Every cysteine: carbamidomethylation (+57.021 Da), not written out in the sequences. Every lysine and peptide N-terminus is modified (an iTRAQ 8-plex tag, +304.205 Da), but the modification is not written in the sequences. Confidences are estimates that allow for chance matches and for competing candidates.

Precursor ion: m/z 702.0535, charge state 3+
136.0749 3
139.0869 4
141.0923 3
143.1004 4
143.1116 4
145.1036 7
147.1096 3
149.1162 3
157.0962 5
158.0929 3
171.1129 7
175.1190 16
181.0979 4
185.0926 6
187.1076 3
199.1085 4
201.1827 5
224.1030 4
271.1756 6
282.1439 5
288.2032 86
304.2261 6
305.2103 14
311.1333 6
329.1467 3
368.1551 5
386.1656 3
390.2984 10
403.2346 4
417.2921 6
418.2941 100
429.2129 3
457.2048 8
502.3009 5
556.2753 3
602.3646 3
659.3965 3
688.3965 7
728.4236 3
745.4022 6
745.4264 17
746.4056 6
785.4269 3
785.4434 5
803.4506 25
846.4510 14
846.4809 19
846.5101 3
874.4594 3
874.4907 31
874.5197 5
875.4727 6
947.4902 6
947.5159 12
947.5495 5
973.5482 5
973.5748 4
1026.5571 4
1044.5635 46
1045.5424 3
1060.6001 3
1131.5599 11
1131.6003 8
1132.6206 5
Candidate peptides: {"LPSGSGAVSPTTGSVVDIR": "99%"}
Modified residues: only the fixed ones; Chemical formula: C83[13C]7H154N25[15N]O31; Calculated monoisotopic mass: 2103.1479 Da; Share of listed intensity explained: 75%; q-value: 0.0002; Measured neutral mass: 2103.139 Da; Order not fixed by the main ion series: P2-G4, S5-G6, S14-V15
Peak identities:
175.1190  y(1)
288.2032  y(2)
403.2346  y(3)
502.3009  y(4)
688.3965  y(6)
745.4264  y(7)
846.4809  y(8)
947.5159  y(9)
1044.5635  y(10)
1131.6003  y(11)
418.2941  b(1)
659.3965  b(4)
803.4506  b(6)
874.4907  b(7)
973.5748  b(8)
1060.6001  b(9)
158.0929  y(1)-NH3
271.1756  y(2)-NH3
1026.5571  y(10)-H2O
728.4236  b(5)-H2O
785.4434  b(6)-H2O
390.2984  a(1)
157.0962  internal PS-CO
171.1129  internal AV
181.0979  internal PT-H2O
185.0926  internal PS
187.1076  internal VS
199.1085  internal PT
329.1467  internal PSGS
386.1656  internal PSGSG
457.2048  internal PSGSGA
305.2103  whole tag

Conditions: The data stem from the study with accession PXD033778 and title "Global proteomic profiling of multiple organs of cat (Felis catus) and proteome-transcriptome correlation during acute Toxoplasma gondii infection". Sample source (organism): Felis catus. Digestion of the proteins employed trypsin. The instrument in this experiment was TripleTOF 5600.